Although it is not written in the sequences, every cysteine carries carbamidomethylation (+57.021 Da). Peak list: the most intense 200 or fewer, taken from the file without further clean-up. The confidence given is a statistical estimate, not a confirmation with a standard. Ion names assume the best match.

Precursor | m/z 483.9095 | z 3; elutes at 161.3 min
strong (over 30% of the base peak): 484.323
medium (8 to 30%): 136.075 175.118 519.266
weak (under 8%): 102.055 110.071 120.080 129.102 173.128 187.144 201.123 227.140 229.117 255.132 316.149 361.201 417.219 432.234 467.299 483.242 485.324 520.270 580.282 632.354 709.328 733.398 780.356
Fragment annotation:
173.128 → a_2
175.118 → y_1
201.123 → b_2
229.117 → int. DL
316.149 → b_3
361.201 → y_2
432.234 → y_3
519.266 → y_4
520.270 → y_4 M+1
632.354 → y_5
733.398 → y_6
Ranking:
1. LSDLAGCTLSAWR 0.99
Modified residues: only the fixed ones
Monoisotopic mass: 1448.7082 Da
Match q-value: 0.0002
Protein match: NAD-specific glutamate dehydrogenase (gdhB, Q88L55)
Position in protein: 53-65
Measured neutral mass: 1448.707 Da

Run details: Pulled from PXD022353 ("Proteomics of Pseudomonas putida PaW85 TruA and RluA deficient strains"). Taxonomy: Pseudomonas putida KT2440. Conditions of this sample: strain: PaW85 (KT2440 isogenic); material: whole cells; genotype: wild type; medium: M9 glucose + casamino acids; time: mid-log phase. Digestion: trypsin. Source instrument: LTQ Orbitrap XL.